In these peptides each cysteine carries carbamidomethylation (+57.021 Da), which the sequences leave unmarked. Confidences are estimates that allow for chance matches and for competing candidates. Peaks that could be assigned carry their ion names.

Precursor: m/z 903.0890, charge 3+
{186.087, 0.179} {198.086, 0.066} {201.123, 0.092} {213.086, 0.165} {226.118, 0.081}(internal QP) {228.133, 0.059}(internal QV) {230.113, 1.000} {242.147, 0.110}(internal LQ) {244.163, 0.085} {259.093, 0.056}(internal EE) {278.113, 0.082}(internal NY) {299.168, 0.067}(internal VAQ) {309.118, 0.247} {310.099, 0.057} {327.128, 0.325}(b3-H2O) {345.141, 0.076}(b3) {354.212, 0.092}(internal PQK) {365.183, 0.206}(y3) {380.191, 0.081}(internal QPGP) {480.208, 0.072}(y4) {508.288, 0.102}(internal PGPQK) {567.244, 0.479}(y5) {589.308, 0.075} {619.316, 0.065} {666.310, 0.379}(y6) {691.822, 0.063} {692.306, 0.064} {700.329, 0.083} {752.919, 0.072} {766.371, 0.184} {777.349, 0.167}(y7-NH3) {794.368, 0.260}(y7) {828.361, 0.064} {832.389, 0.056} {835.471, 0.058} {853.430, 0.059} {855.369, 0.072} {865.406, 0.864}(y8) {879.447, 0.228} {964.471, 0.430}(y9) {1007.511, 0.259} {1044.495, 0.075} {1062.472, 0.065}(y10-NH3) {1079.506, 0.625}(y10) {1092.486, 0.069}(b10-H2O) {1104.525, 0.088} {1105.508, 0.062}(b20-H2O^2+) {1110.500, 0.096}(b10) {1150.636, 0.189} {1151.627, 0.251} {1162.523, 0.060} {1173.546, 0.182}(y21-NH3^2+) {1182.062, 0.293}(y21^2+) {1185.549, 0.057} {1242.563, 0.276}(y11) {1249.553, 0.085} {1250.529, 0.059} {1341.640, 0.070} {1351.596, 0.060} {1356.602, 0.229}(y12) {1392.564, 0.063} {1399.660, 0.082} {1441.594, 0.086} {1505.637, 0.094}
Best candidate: ESQPGPQKEELQNYDVAQVSDSMK, probability 0.99
Modifications: none | Chemical formula: C113H179N31O44S | Explained intensity: 56% | Bonds covered: 12 of 23 | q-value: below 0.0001 | Protein match: Protein ecdysoneless homolog (Ecd, Q9CS74) | Species: Mus musculus | Neutral mass: 2706.245 Da

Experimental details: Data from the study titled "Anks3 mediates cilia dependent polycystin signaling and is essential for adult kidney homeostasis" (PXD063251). Source species: Mus musculus. Sample details: strain: Pkd1 flox/flox; Pax8rtTA; TetOCre; material: primary kidney cell culture; extract: anti-Anks3 immunoprecipitate, 75 kDa gel band. Proteins were digested with trypsin. The measurements were made on Q Exactive Plus.